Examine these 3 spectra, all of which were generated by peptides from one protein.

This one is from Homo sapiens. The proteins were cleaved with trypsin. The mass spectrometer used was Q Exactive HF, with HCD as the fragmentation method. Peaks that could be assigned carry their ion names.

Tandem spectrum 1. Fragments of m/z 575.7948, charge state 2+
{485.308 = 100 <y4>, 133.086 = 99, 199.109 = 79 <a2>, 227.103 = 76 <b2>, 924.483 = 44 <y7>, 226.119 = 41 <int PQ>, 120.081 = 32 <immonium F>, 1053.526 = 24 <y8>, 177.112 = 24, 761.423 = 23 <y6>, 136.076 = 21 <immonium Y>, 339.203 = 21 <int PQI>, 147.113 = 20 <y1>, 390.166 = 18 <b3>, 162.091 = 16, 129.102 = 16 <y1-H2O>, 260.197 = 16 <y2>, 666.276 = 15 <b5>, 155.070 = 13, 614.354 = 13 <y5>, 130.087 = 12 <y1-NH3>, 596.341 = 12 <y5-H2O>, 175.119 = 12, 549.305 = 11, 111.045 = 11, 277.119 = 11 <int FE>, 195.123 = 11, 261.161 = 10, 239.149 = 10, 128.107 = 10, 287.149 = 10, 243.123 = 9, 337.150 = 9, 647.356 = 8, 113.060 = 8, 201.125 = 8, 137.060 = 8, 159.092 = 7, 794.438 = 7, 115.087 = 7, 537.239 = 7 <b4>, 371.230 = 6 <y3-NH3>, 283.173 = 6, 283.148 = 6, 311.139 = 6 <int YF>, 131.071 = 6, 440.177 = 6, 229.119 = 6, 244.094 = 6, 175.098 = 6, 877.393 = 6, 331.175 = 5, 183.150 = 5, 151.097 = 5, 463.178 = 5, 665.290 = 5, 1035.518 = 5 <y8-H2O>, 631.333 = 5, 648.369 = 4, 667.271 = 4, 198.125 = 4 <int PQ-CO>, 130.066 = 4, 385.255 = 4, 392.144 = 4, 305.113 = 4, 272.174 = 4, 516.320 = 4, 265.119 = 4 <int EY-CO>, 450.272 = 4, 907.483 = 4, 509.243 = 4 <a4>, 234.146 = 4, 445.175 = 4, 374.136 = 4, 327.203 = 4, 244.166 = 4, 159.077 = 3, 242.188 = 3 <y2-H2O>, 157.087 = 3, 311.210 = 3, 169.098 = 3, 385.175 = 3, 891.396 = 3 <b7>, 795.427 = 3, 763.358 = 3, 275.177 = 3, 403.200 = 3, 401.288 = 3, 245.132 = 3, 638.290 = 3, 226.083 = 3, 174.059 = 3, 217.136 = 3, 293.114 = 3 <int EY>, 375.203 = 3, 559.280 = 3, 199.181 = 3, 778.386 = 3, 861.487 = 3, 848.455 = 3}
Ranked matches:
1. PEYFEPQIK | 0.99

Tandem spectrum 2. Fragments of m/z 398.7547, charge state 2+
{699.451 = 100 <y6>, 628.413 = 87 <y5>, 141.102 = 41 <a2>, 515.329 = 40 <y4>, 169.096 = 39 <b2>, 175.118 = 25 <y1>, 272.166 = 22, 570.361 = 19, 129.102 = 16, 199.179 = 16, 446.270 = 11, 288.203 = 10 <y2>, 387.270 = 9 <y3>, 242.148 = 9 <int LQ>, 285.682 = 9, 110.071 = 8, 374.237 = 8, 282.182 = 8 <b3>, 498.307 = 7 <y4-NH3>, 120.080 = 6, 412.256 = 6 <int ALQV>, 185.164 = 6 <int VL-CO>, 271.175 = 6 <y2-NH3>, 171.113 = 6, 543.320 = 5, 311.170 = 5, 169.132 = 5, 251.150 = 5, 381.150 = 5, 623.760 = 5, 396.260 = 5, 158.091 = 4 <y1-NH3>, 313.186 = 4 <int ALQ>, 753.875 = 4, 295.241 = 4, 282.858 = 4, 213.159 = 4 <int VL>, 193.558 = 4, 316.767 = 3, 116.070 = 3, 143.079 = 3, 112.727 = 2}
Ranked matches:
1. PALQVLR | 0.99

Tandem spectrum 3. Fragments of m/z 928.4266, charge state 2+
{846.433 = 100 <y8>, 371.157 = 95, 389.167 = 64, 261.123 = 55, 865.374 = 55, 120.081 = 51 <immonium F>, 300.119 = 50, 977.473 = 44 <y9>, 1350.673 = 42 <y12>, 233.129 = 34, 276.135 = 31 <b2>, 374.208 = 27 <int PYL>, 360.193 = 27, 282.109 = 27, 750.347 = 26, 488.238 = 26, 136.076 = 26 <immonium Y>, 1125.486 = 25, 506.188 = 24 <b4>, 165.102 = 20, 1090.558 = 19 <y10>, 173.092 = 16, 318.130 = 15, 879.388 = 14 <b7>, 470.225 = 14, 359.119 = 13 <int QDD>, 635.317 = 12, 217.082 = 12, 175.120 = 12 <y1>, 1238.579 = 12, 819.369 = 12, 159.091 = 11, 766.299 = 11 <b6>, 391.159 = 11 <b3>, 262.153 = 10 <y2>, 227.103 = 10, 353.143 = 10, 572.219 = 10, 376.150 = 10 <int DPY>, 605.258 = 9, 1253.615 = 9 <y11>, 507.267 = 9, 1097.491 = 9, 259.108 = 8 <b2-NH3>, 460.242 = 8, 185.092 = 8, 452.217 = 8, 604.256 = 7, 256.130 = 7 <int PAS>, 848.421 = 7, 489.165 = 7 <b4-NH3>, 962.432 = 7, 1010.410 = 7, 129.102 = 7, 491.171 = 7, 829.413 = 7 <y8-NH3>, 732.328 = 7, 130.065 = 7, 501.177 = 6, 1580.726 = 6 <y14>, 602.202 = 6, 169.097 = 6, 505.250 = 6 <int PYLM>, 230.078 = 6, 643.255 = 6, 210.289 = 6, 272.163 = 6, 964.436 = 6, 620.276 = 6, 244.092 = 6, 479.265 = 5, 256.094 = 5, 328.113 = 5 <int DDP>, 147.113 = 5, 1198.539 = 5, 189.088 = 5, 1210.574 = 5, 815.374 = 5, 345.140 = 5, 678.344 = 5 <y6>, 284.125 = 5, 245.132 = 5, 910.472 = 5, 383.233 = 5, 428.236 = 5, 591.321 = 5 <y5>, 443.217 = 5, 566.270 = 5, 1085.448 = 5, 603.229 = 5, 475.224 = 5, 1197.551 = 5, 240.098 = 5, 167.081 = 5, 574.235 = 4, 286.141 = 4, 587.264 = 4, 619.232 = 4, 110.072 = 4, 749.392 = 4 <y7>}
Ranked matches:
1. FQDDPYLMPASSLESR | 0.99

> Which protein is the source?
Small ribosomal subunit protein mS39 (PTCD3, Q96EY7).

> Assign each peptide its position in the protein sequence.
FQDDPYLMPASSLESR (89-104), PEYFEPQIK (142-150), PALQVLR (352-358).

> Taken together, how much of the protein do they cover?
They account for 32 of the protein's 689 residues (5%).